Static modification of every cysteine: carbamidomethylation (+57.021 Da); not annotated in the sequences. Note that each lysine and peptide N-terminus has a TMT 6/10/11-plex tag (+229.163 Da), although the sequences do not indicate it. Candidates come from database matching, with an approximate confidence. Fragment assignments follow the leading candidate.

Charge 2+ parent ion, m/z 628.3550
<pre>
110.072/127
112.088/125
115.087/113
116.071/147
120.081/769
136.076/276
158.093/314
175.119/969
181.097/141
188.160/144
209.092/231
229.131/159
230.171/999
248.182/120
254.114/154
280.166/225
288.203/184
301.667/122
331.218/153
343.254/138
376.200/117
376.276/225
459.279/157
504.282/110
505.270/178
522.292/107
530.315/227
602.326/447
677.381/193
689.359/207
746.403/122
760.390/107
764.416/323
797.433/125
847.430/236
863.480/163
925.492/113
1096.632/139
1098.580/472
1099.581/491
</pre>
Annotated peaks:
tag ion	230.171
y1	175.119
Imm-F	120.081
b5	764.416
y1-NH3	158.093
b3	530.315
b4	677.381
b6	863.480
y2-NH3	229.131
b2	459.279
b1	331.218
Imm-R-NH3	112.088
y7	797.433
b5-H2O	746.403
y3-NH3	376.200
y8	925.492
Plausible peptides:
1) TQAFSVFAR (prob. 99%)
PTMs: only the fixed ones | Precursor error: +2.5 ppm | Matched intensity: 51% | Backbone bonds with an ion: 7 of 8 | Source protein: Sushi domain-containing protein (A0ABI7W889) | Neutral mass: 1254.695 Da

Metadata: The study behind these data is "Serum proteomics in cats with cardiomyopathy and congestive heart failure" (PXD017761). The sample was taken from Felis catus. Cleaved with trypsin. What were the spectra measured on? Q Exactive.